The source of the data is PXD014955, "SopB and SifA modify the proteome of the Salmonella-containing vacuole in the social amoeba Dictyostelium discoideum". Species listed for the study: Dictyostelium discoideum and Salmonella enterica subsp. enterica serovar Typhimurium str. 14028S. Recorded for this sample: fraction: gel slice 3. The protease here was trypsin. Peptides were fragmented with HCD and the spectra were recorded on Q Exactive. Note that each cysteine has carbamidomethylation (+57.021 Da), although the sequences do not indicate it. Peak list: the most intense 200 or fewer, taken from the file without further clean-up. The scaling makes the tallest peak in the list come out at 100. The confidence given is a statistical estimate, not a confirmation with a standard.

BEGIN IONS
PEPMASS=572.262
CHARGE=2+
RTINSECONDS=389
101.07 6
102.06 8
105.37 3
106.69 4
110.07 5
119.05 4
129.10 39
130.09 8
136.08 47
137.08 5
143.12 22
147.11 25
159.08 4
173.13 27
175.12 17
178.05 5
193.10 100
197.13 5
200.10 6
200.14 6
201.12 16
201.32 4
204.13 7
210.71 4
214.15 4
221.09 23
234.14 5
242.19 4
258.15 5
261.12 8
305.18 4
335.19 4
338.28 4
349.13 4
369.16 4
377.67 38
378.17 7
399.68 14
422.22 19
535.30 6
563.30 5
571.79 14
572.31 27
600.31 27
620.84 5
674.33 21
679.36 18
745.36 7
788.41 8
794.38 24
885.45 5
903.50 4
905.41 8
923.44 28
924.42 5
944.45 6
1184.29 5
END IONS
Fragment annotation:
ion	m/z
imm E	102.06
y1-H2O	129.10
y1-NH3	130.09
imm Y	136.08
imm Y+i	137.08
y1	147.11
SI-CO internal	173.13
a2	193.10
SI internal	201.12
b2	221.09
y2	234.14
GSI internal	258.15
y3	335.19
y4	422.22
y5	535.30
y7	679.36
y8	794.38
y9-H2O	905.41
y9	923.44
Likeliest peptide: GYEDGSISTSK, confident, 99%
Modified residues: none
Chemical formula: C47H74N12O21
Monoisotopic mass: 1142.5091 Da
Intensity explained: 55%
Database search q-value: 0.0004
Protein match: WD40 repeat-containing protein (wdr7, Q86L37)
Observed mass: 1142.509 Da
Residues whose order the peaks leave open: G1-Y2, G5-S6